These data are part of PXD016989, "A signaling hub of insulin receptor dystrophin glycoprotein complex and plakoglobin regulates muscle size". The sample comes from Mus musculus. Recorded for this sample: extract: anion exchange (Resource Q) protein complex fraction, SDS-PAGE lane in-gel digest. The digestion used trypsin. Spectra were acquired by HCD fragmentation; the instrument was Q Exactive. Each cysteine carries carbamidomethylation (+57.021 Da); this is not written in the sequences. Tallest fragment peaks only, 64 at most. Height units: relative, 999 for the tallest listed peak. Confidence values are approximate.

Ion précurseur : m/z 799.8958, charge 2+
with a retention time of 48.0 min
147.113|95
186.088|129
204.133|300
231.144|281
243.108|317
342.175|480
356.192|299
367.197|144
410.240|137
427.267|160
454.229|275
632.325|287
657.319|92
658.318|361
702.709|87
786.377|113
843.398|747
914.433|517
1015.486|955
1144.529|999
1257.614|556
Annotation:
147.113  y1 +K
204.133  y2 +G
367.197  y3 +Y
454.229  y4 +S
658.318  y6 +GF
786.377  y7 +Q
843.398  y8 +G
914.433  y9 +A
1015.486  y10 +T
1144.529  y11 +E
1257.614  y12 +L
342.175  b4
186.088  internal-GQ
243.108  internal-GGQ
356.192  internal-GGQL
Best hit: VGGQLETAGQGFSYGK (0.99)
Modified residues: none
Formula: C70H107N19O24
Calculated monoisotopic mass: 1597.7736 Da
Intensity explained: 86%
Cleavages seen: 11 of 15
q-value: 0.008
Source protein: Myozenin-1 (Myoz1, Q9JK37)
Taxon: Mus musculus
Measured neutral mass: 1597.777 Da